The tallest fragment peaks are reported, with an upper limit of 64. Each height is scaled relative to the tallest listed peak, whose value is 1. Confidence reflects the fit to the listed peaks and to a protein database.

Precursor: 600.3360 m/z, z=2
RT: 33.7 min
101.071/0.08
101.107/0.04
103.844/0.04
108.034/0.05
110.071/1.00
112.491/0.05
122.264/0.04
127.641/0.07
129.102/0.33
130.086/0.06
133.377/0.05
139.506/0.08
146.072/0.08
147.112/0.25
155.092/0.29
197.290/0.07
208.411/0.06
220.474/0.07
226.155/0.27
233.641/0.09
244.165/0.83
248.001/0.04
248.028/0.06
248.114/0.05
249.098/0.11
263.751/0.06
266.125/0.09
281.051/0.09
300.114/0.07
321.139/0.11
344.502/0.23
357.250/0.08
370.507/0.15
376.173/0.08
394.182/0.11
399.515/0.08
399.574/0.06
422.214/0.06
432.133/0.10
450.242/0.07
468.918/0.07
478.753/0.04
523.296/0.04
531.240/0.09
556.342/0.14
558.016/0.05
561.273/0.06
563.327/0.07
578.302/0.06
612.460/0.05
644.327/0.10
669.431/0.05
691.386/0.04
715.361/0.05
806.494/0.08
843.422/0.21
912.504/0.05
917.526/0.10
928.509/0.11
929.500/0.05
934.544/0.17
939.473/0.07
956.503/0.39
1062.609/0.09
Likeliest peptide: HQQHLAQLPK - 99%
Formula: C53H86N18O14; Precursor mass error: +0.3 ppm; Intensity explained: 67%; Order not shown by the fragments: none
Identified fragments:
147.112 → y1 +K
244.165 → y2 +P
357.250 → y3 +L
556.342 → y5 +AQ
669.431 → y6 +L
806.494 → y7 +H
934.544 → y8 +Q
1062.609 → y9 +Q
266.125 → b2 +HQ
394.182 → b3 +Q
531.240 → b4 +H
644.327 → b5 +L
715.361 → b6 +A
843.422 → b7 +Q
422.214 → b7^2+
956.503 → b8 +L
478.753 → b8^2+
129.102 → y1-H2O
130.086 → y1-NH3
226.155 → y2-H2O
917.526 → y8-NH3
523.296 → y9-NH3^2+
248.114 → b2-H2O
249.098 → b2-NH3
376.173 → b3-H2O
939.473 → b8-NH3
928.509 → a8
450.242 → int QHLA
101.071 → imm. Q
101.107 → imm. K
110.071 → imm. H

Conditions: Recorded for this sample: material: cell-free expression reaction (PURE system); time: 16 h at 37 °C; extract: tryptic digest. Enzymatic digestion was performed using trypsin. Instrument used: Q Exactive.